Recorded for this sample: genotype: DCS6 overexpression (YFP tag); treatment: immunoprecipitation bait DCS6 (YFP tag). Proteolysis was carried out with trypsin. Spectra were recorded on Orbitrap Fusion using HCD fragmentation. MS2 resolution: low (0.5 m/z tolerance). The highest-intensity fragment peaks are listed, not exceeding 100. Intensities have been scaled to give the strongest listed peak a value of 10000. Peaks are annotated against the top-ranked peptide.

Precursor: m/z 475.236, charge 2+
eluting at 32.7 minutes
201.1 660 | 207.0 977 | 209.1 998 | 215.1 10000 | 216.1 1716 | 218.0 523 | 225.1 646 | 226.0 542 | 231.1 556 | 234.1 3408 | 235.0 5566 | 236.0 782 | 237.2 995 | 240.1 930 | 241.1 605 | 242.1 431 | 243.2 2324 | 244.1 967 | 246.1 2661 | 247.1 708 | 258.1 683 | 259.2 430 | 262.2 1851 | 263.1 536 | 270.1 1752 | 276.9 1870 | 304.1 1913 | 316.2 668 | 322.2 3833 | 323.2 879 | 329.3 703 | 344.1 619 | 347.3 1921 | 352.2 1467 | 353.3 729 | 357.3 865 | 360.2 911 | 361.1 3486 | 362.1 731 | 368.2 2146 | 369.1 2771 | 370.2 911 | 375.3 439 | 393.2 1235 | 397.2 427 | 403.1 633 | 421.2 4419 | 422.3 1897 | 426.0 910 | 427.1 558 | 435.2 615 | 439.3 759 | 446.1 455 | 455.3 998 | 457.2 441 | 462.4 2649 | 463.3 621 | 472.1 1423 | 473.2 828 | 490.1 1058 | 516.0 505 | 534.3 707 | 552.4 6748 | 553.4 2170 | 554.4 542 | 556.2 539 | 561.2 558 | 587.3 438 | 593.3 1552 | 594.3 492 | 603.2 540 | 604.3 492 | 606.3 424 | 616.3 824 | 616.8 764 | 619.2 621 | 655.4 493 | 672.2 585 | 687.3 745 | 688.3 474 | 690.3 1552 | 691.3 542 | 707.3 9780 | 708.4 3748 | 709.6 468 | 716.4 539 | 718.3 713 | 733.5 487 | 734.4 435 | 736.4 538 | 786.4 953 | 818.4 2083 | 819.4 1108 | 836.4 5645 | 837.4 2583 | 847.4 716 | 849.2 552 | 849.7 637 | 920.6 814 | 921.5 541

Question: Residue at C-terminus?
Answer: It is lysine (K).

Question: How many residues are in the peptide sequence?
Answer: Residues: 8.

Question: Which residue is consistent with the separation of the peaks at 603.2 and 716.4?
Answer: Measured gap 113.2 versus residue mass 113.1: a match to leucine or isoleucine (L/I).

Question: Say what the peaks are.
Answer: 215.1 is a2; 225.1 is b2-18; 234.1 is y2; 243.2 is b2; 347.3 is y3; 357.3 is b3; 462.4 is y4; 463.3 is y4 iso1; 593.3 is y5; 594.3 is y5 iso1; 603.2 is b5; 690.3 is y6-17; 691.3 is y6-17 iso1; 707.3 is y6; 708.4 is y6 iso1; 716.4 is b6; 786.4 is b7-17; 818.4 is y7-18; 836.4 is y7; 837.4 is y7 iso1

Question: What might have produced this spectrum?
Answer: LENMDISK (prob. 99%)

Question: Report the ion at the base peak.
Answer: m/z 215.1 is identified as a2, representing the first 2 residues (LE), charge 1+, minus CO.